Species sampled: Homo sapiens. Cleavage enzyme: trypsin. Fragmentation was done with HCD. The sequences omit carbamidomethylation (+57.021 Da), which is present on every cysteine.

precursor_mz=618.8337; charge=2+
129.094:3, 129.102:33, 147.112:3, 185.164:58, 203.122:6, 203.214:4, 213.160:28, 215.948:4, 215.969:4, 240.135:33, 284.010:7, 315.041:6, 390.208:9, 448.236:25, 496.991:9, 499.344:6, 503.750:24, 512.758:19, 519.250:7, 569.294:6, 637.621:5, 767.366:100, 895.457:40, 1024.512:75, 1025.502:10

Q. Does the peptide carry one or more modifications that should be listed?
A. No, none.

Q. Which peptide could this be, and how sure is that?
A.
  VIEKFTENTR (very high, 99%)

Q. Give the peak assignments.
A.
- 185.164: a2
- 213.160: b2
- 390.208: y3
- 448.236: y7(2+)
- 503.750: y8-H2O(2+)
- 512.758: y8(2+)
- 519.250: y4
- 569.294: y9(2+)
- 767.366: y6
- 895.457: y7
- 1024.512: y8